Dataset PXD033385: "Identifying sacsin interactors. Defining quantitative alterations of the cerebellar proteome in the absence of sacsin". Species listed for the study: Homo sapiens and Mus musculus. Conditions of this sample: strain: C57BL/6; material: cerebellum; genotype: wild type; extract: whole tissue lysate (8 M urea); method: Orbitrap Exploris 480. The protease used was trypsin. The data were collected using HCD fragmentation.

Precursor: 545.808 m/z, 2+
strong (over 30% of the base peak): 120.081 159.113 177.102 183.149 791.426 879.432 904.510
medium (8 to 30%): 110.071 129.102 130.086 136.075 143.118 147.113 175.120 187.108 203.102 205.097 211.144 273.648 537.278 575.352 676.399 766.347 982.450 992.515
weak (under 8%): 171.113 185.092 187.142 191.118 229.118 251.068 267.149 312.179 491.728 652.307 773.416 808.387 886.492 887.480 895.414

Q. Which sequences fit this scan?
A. SVIDTSTIVR, probability 0.99

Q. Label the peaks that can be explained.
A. a2 at 159.113, y1 at 175.120, b2 at 187.108, y5 at 575.352, y6 at 676.399, y7-18 at 773.416, y7 at 791.426, y8-18 at 886.492, y8-17 at 887.480, y8 at 904.510

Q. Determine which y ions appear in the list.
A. y1, y5, y6, y7 and y8.

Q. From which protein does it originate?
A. Striatin (STRN, O43815, Homo sapiens), residues 259 to 268 (shared; other genes: 1).